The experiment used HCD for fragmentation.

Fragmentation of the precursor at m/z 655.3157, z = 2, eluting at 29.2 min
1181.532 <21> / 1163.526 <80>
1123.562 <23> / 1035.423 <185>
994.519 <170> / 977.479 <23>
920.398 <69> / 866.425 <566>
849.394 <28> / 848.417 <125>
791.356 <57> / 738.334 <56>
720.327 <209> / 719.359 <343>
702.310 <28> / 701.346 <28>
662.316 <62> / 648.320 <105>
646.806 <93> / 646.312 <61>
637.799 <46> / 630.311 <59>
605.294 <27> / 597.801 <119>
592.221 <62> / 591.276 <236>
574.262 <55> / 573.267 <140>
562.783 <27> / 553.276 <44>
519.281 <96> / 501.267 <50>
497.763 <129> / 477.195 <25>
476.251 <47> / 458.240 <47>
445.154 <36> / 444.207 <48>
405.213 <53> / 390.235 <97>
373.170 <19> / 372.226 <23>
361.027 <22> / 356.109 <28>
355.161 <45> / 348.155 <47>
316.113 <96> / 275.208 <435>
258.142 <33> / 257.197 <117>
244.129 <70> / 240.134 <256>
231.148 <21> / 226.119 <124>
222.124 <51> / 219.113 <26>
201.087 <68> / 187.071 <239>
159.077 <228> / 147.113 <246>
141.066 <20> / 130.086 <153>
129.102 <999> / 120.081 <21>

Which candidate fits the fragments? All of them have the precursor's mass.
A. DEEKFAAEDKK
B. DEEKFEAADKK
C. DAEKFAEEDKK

Result: C, DAEKFAEEDKK.

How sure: 99%
Identified fragments: 120.081 F immonium, 129.102 y1-H2O, 130.086 y1-NH3, 147.113 y1, 159.077 a2, 187.071 b2, 201.087 AE internal, 219.113 FA internal, 244.129 DK internal, 257.197 y2-H2O, 275.208 y2, 316.113 b3, 348.155 FAE internal, 355.161 EDK-H2O internal, 372.226 y3-H2O, 373.170 EDK internal, 390.235 y3, 405.213 EKF internal, 444.207 b4, 445.154 AEED internal, 476.251 AEKF internal, 477.195 FAEE internal, 497.763 y8^2+, 501.267 y4-H2O, 519.281 y4, 553.276 y9-H2O^2+, 573.267 b5-H2O, 591.276 b5, 597.801 y10^2+, 630.311 y5-H2O, 646.312 parent-H2O^2+, 646.806 parent-NH3^2+, 648.320 y5, 662.316 b6, 701.346 y6-H2O, 719.359 y6, 791.356 b7, 848.417 y7-H2O, 849.394 y7-NH3, 866.425 y7, 920.398 b8, 994.519 y8, 1035.423 b9, 1123.562 y9, 1163.526 b10